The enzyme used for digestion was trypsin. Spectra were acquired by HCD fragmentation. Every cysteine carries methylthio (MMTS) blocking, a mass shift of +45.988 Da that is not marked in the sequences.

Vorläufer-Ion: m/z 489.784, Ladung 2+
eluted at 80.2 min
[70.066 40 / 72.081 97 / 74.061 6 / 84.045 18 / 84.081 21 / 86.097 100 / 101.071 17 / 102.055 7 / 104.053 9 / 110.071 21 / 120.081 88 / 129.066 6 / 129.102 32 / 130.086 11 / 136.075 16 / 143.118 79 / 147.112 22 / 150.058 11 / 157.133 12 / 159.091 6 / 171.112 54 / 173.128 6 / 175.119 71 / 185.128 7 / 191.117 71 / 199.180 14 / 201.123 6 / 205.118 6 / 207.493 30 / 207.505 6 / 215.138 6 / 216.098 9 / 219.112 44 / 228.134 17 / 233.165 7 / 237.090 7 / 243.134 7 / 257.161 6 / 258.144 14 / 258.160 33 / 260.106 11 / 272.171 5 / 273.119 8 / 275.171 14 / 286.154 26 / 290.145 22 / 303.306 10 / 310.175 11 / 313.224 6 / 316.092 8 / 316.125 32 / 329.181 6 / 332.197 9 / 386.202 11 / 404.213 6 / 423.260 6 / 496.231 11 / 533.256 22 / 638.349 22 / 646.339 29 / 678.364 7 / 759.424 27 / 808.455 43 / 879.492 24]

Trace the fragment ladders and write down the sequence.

The precursor ion at m/z 489.784 carries charge 2+, so its neutral mass is 977.553 Da.

The y series goes from the C-terminus, and its starting value is water plus a proton (19.018):
y1 147.112: +128.094 = K
y2 310.175: +163.063 = Y
y3 423.260: +113.085 = L/I
y5 638.349: +215.089 = a gap that fits N + T, or Q + S (order open)
y7 808.455: +170.106 = a gap that fits A + V, or G + L/I (order open)
y8 879.492: +71.037 = A
From the last y ion up to MH+: 99.07 = V

b series, N-terminal end first, starting from the mass of a proton (1.007):
b2 171.112: +170.105 = a gap that fits A + V, or G + L/I (order open)
b3 228.134: +57.022 = G

Across the two ladders, b 228.134 to the complement of y 638.349: 113.08 = L/I

These singly charged ions give only part of the sequence: VAGL<215.089>LYK. Mass does not tell L from I, so L stands for either.

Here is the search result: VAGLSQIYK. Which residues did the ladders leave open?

SQ weighs 215.091, for the gap of 215.089.
Calculated mass 977.555 Da; observed 977.553 Da.

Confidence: 0.99
Peak assignments: imm(V) = 72.08, imm(Q-NH3) = 84.05, imm(K-NH3) = 84.08, imm(L/I) = 86.10, imm(Q) = 101.07, y1-H2O = 129.10, y1-NH3 = 130.09, imm(Y) = 136.08, a2 = 143.12, y1 = 147.11, b2 = 171.11, b3 = 228.13, GLS internal = 258.14, y2 = 310.18, LSQ internal = 329.18, GLSQ internal = 386.20, y3 = 423.26, y5 = 638.35, y7 = 808.46, y8 = 879.49